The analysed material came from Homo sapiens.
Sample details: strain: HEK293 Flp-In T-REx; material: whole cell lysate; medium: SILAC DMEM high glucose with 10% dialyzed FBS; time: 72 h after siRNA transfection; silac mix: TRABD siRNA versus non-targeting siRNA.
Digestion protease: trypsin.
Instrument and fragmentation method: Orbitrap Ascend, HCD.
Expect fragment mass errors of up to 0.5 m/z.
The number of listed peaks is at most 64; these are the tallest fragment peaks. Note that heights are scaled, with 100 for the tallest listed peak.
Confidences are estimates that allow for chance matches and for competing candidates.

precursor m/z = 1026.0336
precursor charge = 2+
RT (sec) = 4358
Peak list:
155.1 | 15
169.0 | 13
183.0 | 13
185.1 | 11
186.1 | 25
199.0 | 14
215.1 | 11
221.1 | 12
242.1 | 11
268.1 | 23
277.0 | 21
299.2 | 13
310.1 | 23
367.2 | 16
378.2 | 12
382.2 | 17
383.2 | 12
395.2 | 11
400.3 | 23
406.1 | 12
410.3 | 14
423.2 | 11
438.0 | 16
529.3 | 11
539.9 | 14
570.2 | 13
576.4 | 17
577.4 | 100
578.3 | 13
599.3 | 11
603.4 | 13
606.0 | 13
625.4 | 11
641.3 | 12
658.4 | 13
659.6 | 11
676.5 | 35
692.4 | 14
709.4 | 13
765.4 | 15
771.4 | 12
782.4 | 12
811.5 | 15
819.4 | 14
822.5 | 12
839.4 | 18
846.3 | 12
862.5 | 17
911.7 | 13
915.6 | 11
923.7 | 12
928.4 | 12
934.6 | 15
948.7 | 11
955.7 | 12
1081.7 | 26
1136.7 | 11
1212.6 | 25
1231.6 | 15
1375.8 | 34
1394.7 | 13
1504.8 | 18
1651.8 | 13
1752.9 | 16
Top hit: ANITFEYMFEEVPIVIK(+8)
Conf.: confident, 99%
Also possible: none
PTMs: a heavy SILAC label on K17 | Formula: C91[13C]6H147N17[15N]2O27S | Calculated monoisotopic mass: 2050.0577 Da | Matched intensity: 48% | Source protein: Eukaryotic translation initiation factor 3 subunit H (EIF3H, O15372) | Species: Homo sapiens | Observed mass: 2050.053 Da | Stretches of unproven order: A1-N2, P13-I14
Ion assignments: 155.1 [y1], 169.0 [b2-NH3], 186.1 [b2], 268.1 [y2], 299.2 [b3], 367.2 [y3], 382.2 [b4-H2O], 400.3 [b4], 529.3 [b5-H2O], 577.4 [y5], 578.3 [y5 isotope], 658.4 [b6-H2O or y6-H2O], 676.5 [y6], 811.5 [a7], 822.5 [b7-NH3], 839.4 [b7], 934.6 [y8], 1081.7 [y9], 1212.6 [y10], 1375.8 [y11], 1504.8 [y12], 1651.8 [y13], 1752.9 [y14]